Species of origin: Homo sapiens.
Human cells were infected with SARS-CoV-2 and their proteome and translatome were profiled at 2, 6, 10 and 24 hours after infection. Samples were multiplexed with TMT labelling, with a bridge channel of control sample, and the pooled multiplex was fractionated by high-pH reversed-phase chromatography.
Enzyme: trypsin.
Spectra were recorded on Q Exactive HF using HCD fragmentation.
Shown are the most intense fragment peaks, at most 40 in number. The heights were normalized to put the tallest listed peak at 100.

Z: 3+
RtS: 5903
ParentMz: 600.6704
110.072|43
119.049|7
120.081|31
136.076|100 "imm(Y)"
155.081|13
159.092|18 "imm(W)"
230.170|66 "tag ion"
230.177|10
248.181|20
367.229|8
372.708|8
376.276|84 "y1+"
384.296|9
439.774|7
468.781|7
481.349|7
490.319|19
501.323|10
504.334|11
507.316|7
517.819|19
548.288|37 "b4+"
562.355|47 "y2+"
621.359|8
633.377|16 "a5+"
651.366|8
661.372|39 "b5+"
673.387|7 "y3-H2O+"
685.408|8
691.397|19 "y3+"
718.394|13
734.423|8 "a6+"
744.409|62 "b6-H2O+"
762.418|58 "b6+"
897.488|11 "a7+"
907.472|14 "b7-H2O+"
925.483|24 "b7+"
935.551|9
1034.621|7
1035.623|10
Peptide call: [TMT6plex]-SSSGLTYIAEWK[TMT6plex] - 99%
Mods: a TMT 6/10/11-plex tag on the N-terminus and a TMT 6/10/11-plex tag on K12 | Chemical formula: C77[13C]8H132N16[15N]2O24 | Theoretical neutral mass: 1798.9871 Da | Mass error: +1.3 ppm | Matched intensity: 67% | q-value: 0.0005 | Neutral mass: 1798.989 Da | Order not fixed by the main ion series: S1-G4, I8-A9